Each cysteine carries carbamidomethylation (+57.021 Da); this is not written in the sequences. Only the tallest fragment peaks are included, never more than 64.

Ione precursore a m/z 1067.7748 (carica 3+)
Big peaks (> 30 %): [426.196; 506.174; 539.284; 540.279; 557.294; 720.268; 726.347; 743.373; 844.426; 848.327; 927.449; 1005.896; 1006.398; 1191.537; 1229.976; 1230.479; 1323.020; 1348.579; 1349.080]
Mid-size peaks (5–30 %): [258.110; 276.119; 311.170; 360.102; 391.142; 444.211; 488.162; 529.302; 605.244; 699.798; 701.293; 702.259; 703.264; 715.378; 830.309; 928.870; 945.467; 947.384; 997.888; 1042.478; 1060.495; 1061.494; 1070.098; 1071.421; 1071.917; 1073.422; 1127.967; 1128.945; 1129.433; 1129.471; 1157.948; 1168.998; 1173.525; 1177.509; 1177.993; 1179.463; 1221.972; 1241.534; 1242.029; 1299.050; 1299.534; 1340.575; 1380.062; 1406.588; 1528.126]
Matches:
1) DNLTLWTTDMPGDNDNAHNEVQDVDDEQ - 99%
Calculated monoisotopic mass: 3200.3113 Da
Precursor mass error: -2.7 ppm
Backbone bonds with an ion: 17 of 27
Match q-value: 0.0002
Order not fixed by the main ion series: D1-T4, P11-G12, D13-N16, A17-E20
Peak labels: 258.11 [y2-18] | 276.12 [y2] | 360.10 [DDE internal] | 391.14 [y3] | 426.20 [b4-18] | 444.21 [b4] | 488.16 [y4-18] | 506.17 [y4] | 529.30 [a5] | 539.28 [b5-18] | 557.29 [b5] | 605.24 [y5] | 699.80 [y12^2+] | 702.26 [y6-18] | 715.38 [a6] | 720.27 [y6] | 726.35 [b6-17] | 743.37 [b6] | 830.31 [y7-18] | 844.43 [b7] | 848.33 [y7] | 927.45 [b8-18] | 928.87 [y16^2+] | 945.47 [b8] | 947.38 [y8] | 1005.90 [y18^2+] | 1006.40 [y18^2+ isotope] | 1042.48 [b9-18] | 1060.50 [b9] | 1071.42 [y19^2+] | 1071.92 [y19^2+ isotope] | 1127.97 [b20^2+] | 1128.95 [y20^2+] | 1169.00 [b21-17^2+] | 1173.53 [b10-18] | 1177.51 [b21^2+] | 1179.46 [y21^2+] | 1191.54 [b10] | 1229.98 [y22^2+] | 1230.48 [y22^2+ isotope] | 1241.53 [b22^2+] | 1242.03 [b22^2+ isotope] | 1299.05 [b23^2+] | 1323.02 [y23^2+] | 1348.58 [b24^2+] | 1349.08 [b24^2+ isotope] | 1528.13 [b27^2+]

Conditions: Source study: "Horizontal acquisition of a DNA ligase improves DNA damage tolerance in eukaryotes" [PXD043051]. Sample from Adineta vaga. Sample conditions: material: whole animal soluble protein extract. Peptides were generated by digestion with trypsin. For these measurements the instrument was timsTOF Pro.